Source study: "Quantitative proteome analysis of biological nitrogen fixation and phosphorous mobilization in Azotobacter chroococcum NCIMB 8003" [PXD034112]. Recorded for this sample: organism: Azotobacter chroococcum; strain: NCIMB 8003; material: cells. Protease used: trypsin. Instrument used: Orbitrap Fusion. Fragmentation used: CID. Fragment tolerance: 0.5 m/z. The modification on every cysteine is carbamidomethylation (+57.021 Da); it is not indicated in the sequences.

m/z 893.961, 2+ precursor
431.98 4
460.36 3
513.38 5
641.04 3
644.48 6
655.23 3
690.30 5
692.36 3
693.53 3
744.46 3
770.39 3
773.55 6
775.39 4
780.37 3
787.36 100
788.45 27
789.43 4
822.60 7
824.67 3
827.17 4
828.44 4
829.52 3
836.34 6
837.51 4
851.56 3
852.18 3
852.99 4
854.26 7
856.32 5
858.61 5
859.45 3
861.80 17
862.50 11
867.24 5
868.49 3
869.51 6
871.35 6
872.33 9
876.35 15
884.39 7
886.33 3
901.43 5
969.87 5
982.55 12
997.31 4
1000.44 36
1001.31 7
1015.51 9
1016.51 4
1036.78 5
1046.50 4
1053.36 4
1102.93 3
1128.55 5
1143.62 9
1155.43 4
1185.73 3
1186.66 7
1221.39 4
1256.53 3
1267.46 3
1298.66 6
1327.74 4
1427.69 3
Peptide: CSIVAIQEVPPEETSK
Conf.: 99%
Runners-up: none in contention
Modifications: only the fixed ones | Elemental formula: C76H127N19O28S | Calculated monoisotopic mass: 1785.8819 Da | Bonds covered: 6 of 15 | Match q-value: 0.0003 | Precursor neutral mass: 1785.907 Da | Stretches of unproven order: C1-V4, A5-I6, P11-K16
Ions assigned: 460.36 is b4, 513.38 is b5-H2O, 644.48 is b6, 690.30 is y6, 744.46 is a7, 787.36 is y7, 788.45 is y7 isotope, 869.51 is y8-NH3, 884.39 is b8-NH3, 901.43 is b8, 982.55 is b9-H2O, 1000.44 is b9, 1001.31 is b9 isotope, 1015.51 is y9, 1016.51 is y9 isotope, 1143.62 is y10, 1327.74 is y12